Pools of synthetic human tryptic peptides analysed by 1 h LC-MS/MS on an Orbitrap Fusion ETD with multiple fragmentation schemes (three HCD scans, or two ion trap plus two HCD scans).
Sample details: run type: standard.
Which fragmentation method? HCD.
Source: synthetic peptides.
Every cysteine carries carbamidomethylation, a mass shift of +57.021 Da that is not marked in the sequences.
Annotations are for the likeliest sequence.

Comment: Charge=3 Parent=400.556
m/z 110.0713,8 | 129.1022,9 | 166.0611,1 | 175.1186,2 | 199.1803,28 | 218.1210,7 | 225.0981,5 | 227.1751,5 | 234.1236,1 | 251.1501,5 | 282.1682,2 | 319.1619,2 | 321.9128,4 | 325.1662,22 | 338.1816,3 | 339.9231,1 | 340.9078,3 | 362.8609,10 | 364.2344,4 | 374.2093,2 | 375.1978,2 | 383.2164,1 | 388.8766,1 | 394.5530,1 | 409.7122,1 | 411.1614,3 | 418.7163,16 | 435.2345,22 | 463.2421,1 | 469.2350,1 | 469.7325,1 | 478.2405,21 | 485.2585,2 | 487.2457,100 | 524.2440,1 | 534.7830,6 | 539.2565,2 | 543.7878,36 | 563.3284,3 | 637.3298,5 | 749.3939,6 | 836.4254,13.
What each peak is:
487.2457  y8++
543.7878  y9++
199.1803  a2
325.1662  y8+++
435.2345  y3
478.2405  y8-H2O++
418.7163  y7++
836.4254  y7
362.8609  y9+++
110.0713  imm H
218.1210  y3++
749.3939  y6
534.7830  y9-H2O++
227.1751  b2
251.1501  internal IH
637.3298  b6
225.0981  internal HS
364.2344  b3
563.3284  y4
411.1614  internal HSGE
338.1816  y2
175.1186  y1
374.2093  b7-H2O++
375.1978  y6++
282.1682  y4++
394.5530  precursor-H2O+++
383.2164  b7++
409.7122  y7-H2O++
Putative peptide: IIHSGEKPYR (prob. 0.99)
Elemental formula: C54H86N16O15; Calculated mass: 1198.6459 Da; Neutral mass: 1198.646 Da; Residues whose order the peaks leave open: G5-E6